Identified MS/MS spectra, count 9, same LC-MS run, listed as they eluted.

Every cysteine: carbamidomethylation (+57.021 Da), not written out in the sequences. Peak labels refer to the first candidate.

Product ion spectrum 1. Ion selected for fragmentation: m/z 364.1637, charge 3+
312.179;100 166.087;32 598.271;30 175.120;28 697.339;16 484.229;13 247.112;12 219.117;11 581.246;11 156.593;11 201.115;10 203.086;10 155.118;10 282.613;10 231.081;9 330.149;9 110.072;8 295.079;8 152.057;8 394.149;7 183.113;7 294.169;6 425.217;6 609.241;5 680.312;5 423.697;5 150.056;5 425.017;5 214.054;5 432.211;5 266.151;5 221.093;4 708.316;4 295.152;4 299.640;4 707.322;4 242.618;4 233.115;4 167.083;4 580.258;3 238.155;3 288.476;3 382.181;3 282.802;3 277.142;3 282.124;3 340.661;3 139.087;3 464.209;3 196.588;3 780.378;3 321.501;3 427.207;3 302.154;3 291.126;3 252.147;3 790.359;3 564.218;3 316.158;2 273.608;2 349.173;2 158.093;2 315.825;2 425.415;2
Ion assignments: y1 at 175.120, y2 at 312.179, y2++ at 156.593, y3 at 427.207, y4 at 484.229, y4++ at 242.618, y5 at 598.271, y5++ at 299.640, y6 at 697.339, y6++ at 349.173, b2 at 247.112, b3 at 394.149, y1-NH3 at 158.093, y2-H2O at 294.169, y2-NH3 at 295.152, y5-H2O at 580.258, y5-NH3 at 581.246, y5-NH3++ at 291.126, y6-NH3 at 680.312, y6-NH3++ at 340.661, y7-CH4SO at 780.378, b2-CH4SO at 183.113, b3-CH4SO at 330.149, a2 at 219.117, int M(ox)M(ox) at 295.079, imm H at 110.072
ID: VM(ox)M(ox)VNGDHR
Certainty: 99%
Organism: Homo sapiens

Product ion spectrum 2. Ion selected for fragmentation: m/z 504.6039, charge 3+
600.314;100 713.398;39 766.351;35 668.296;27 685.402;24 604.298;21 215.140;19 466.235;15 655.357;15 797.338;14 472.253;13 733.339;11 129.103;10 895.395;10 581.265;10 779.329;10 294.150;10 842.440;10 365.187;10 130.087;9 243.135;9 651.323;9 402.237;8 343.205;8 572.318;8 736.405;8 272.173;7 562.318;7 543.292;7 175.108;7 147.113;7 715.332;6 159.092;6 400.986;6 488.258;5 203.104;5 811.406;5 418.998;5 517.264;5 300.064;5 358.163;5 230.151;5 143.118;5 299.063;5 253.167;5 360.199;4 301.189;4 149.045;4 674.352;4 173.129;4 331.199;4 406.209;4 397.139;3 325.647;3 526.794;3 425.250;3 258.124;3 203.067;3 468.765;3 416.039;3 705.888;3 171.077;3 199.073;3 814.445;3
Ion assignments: y1 at 147.113, y3 at 331.199, y7 at 674.352, y8 at 811.406, y8++ at 406.209, y10++ at 526.794, y11++ at 562.318, y12++ at 655.357, y13++ at 705.888, b2 at 203.104, y1-H2O at 129.103, y1-NH3 at 130.087, a2 at 175.108, imm W at 159.092
ID: TTWAIKHAASNPSK
Certainty: 90%
Organism: Homo sapiens
Probable co-eluting peptide: LRSDAGLESDTAM(ox)K [z=3] - y2 at 294.150, y3 at 365.187, y4 at 466.235, b4 at 472.253, b5 at 543.292, y5 at 581.265, b6 at 600.314, y6 at 668.296, b7 at 713.398, y7 at 797.338, b8 at 842.440

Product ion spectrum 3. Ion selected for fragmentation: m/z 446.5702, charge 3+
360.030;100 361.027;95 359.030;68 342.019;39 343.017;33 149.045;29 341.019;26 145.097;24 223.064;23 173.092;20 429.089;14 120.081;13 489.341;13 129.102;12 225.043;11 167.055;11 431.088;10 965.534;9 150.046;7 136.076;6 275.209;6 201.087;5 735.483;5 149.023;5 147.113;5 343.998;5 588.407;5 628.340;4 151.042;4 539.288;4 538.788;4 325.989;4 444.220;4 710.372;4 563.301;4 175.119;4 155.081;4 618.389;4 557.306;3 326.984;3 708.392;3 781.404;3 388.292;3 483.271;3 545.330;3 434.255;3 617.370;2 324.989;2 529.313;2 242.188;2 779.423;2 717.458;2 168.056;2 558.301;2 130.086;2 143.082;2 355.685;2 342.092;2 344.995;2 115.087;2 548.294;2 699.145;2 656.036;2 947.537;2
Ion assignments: y1 at 175.119, y3 at 434.255, y4 at 563.301, y5 at 710.372, y5++ at 355.685, y6 at 781.404, b4 at 444.220, b5 at 557.306, b6 at 628.340, b5-H2O at 539.288, a5 at 529.313, imm F at 120.081
ID: RADTLAFEMKR
Certainty: 90%
Organism: Homo sapiens

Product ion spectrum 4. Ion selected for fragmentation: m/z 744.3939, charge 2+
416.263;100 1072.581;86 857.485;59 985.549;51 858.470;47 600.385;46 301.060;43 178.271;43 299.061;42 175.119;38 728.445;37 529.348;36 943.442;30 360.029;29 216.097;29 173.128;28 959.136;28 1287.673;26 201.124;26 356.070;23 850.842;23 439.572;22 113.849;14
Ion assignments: y1 at 175.119, y3 at 416.263, y4 at 529.348, y5 at 600.385, y6 at 728.445, y7 at 857.485, y8 at 985.549, y9 at 1072.581, y11 at 1287.673, b2 at 201.124, a2 at 173.128, int SQ at 216.097
ID: VTSQSQEQAILQR
Certainty: 99%
Organism: Homo sapiens

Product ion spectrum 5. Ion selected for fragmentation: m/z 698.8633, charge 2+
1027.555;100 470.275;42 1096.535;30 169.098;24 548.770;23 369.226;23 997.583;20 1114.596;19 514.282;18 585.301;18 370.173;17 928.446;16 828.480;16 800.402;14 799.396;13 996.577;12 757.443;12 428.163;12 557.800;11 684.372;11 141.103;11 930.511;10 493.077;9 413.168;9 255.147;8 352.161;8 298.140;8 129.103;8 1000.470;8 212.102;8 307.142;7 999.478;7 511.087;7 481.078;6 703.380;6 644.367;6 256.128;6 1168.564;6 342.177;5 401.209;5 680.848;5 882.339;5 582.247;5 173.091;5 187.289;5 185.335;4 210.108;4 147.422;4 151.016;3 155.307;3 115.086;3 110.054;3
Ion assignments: y6 at 703.380, y9 at 930.511, y10 at 1027.555, y10++ at 514.282, y11 at 1114.596, y11++ at 557.800, b3 at 212.102, b5 at 370.173, b5-H2O at 352.161, a5 at 342.177, int PAS at 256.128
ID: GGPASPGGLQGLETR
Certainty: 90%
Organism: Homo sapiens
Probable co-eluting peptide: VKESSIIAPAPAEDVDTPPR [z=3] - y3 at 369.226, y4 at 470.275, y5 at 585.301, b6 at 644.367, y6 at 684.372, y7 at 799.396, y8 at 928.446, b10 at 996.577, y9 at 999.478, y10 at 1096.535

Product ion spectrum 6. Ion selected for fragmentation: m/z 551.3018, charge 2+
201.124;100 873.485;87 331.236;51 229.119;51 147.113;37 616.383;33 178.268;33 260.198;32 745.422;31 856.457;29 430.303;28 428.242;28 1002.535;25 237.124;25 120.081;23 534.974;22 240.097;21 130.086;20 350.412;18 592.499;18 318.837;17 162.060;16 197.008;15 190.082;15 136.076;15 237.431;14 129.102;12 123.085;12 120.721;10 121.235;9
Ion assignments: y1 at 147.113, y2 at 260.198, y3 at 331.236, y4 at 430.303, y5 at 616.383, y6 at 745.422, y7 at 873.485, y8 at 1002.535, b2 at 229.119, y1-H2O at 129.102, y1-NH3 at 130.086, y7-NH3 at 856.457, y7-H2O++ at 428.242, a2 at 201.124
ID: VEQEWVAIK
Certainty: 99%
Organism: Homo sapiens

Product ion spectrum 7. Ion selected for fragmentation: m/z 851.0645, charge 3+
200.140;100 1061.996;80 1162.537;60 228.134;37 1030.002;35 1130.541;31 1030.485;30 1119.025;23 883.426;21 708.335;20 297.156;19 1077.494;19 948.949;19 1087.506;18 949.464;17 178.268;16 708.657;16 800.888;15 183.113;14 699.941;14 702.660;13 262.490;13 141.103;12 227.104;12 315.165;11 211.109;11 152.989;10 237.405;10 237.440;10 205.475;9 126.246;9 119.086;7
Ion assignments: y8 at 1077.494, y15++ at 883.426, y16++ at 948.949, y18++ at 1061.996, y19++ at 1119.025, y20++ at 1162.537, b2 at 228.134, b3 at 315.165, y18-CH4SO++ at 1030.002, y20-CH4SO++ at 1130.541, b2-NH3 at 211.109, b3-H2O at 297.156, a2 at 200.140, int PE at 227.104
ID: NLSNPEMTSGSDKINYTYM(ox)LTR
Certainty: 90%
Organism: Homo sapiens

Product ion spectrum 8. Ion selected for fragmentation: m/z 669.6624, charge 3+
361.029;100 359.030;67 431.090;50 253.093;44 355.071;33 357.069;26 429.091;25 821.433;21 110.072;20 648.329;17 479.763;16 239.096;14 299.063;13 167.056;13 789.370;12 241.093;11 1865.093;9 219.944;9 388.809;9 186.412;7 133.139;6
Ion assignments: y7 at 821.433, y8++ at 479.763, b2 at 253.093, b6 at 789.370, parent-CH4SO+++ at 648.329, imm H at 110.072
ID: DHLM(ox)LYPYHLSDIM(ox)VK
Certainty: 90%
Organism: Homo sapiens

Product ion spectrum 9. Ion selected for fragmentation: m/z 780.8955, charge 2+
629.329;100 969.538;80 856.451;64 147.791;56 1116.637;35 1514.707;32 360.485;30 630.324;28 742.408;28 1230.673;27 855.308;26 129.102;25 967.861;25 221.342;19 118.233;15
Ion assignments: y5 at 629.329, y6 at 742.408, y7 at 856.451, y8 at 969.538
ID: AMQNFLNLPEVER
Certainty: 90%
Organism: Homo sapiens

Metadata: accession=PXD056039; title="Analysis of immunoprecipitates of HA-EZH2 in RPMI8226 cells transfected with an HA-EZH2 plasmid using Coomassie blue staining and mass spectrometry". The sample was taken from Homo sapiens. Anti-HA immunoprecipitation from HA-EZH2-transfected RPMI8226 cells; SDS-PAGE, Coomassie-stained bands excised, reduced/alkylated, trypsin digested; nano-LC-MS/MS on LTQ Orbitrap with 1100 HPLC. Recorded for this sample: strain: RPMI8226; material: myeloma cell line immunoprecipitate; genotype: transfected with HA-EZH2 plasmid; treatment: anti-HA immunoprecipitation (bait HA-EZH2); extract: anti-HA immunoprecipitate, SDS-PAGE gel band, trypsin digest. The enzyme used for digestion was trypsin. MS/MS on LTQ Orbitrap, fragmentation by HCD.